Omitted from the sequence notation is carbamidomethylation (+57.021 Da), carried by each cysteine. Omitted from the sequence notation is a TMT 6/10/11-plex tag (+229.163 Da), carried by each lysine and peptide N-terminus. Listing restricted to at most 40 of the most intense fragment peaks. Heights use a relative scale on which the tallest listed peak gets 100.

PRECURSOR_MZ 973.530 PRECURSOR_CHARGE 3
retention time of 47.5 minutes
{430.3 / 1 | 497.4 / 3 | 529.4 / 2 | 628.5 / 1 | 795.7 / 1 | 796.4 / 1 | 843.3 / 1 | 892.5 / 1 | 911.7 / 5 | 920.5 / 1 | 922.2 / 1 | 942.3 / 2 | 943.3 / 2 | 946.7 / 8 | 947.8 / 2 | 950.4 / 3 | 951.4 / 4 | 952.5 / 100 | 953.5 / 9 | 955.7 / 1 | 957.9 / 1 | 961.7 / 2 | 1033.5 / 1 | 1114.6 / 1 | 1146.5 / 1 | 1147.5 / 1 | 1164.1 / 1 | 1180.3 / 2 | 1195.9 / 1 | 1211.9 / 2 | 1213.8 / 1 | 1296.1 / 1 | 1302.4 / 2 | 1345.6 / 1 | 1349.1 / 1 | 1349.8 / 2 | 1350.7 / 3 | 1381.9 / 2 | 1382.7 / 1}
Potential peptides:
1. SIVVTNYEESIKM[+15.9949]PINEPAPGR (90%)
PTMs: oxidation on M13
Elemental formula: C123[13C]8H214N30[15N]2O40S
Calculated mass: 2917.5625 Da
Matched intensity: 9%
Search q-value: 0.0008
Source protein: 4-hydroxyphenylpyruvate dioxygenase (Hpd, P49429)
Protein positions: 226-247
Observed mass: 2917.568 Da
Marked peaks: 497.4 is y_5, 950.4 is y_9, 529.4 is b_3, 911.7 is b_12++, 1211.9 is b_17++

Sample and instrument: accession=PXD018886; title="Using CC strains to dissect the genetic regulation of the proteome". The biological source of the sample is Mus musculus. Experimental condition: material: liver; strain: Collaborative Cross inbred strains (mixed); mixed: 10 Collaborative Cross mice of both sexes plus pooled reference channel. enzyme=trypsin. Instrument: Orbitrap Fusion Lumos, CID. Fragment m/z values are accurate only to about 0.5.